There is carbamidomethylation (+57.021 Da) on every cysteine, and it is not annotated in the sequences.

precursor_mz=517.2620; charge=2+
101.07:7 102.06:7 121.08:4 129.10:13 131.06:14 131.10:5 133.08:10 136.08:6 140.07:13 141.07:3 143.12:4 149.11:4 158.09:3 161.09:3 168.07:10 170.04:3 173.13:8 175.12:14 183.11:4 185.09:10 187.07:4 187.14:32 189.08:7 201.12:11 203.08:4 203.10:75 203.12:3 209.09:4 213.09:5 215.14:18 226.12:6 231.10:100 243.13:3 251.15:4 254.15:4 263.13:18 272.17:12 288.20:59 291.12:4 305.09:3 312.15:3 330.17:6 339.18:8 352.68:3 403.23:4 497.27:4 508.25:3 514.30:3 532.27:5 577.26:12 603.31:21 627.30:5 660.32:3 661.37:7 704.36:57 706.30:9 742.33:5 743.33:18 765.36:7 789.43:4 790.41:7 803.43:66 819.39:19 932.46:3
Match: TEVTAEDIR
Match probability: 0.99
Modified residues: none
Cleavages seen: 8 of 8
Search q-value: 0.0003
Neutral mass: 1032.509 Da
Matched peaks:
mz,ion
175.12,y1 +R
288.20,y2 +I
403.23,y3 +D
532.27,y4 +E
603.31,y5 +A
704.36,y6 +T
352.68,y6^2
803.43,y7 +V
932.46,y8 +E
231.10,b2 +TE
330.17,b3 +V
158.09,y1-NH3
213.09,b2-H2O
312.15,b3-H2O
203.10,a2
508.25,p-H2O^2
173.13,internal VT-CO
183.11,internal VT-H2O
201.12,internal VT
102.06,immonium E

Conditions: Sample species: Physcomitrium patens. Proteolysis was carried out with trypsin. Measured on Q Exactive (HCD).